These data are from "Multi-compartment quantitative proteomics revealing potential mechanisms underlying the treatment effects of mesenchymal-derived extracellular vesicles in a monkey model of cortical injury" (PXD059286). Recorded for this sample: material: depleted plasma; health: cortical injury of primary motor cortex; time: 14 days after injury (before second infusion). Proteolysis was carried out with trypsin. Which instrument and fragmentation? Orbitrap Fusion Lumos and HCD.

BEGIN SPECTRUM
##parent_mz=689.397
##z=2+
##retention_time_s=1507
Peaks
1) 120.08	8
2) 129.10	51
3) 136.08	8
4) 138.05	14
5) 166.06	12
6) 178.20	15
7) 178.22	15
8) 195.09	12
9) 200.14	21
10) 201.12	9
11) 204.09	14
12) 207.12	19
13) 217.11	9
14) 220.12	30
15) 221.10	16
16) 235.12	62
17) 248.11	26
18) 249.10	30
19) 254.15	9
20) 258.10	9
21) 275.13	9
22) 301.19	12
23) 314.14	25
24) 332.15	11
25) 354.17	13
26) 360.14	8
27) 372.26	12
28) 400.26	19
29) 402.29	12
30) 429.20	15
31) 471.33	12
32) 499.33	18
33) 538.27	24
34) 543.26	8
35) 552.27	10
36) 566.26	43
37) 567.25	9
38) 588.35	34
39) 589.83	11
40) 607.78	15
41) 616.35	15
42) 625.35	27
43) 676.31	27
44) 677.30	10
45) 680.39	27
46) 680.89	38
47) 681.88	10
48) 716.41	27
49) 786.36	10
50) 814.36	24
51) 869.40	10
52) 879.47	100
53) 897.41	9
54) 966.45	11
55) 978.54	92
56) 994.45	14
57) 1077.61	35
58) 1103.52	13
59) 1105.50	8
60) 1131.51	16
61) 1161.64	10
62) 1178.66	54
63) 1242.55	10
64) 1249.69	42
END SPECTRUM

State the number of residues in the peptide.
The peptide is 12 residues long.

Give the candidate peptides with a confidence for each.
1. KATVVYQGERVK (99%)

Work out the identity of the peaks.
y1-H2O+ at 129.10, imm(Y) at 136.08, b2+ at 200.14, internal TV at 201.12, b3+ at 301.19, a4+ at 372.26, b4+ at 400.26, y3+ at 402.29, a5+ at 471.33, b5+ at 499.33, y5+ at 588.35, y10++ at 589.83, b11++ at 616.35, y11++ at 625.35, precursor-H2O++ at 680.39, precursor-NH3++ at 680.89, y6+ at 716.41, y7+ at 879.47, y8+ at 978.54, y9+ at 1077.61, y10-NH3+ at 1161.64, y10+ at 1178.66, y11+ at 1249.69

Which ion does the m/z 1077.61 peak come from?
mz=1077.61; ion=y9+; description=the last 9 residues (VVYQGERVK), charge 1+

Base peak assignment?
The peak at m/z 879.47 is assigned to y7+, which represents the last 7 residues (YQGERVK), charge 1+.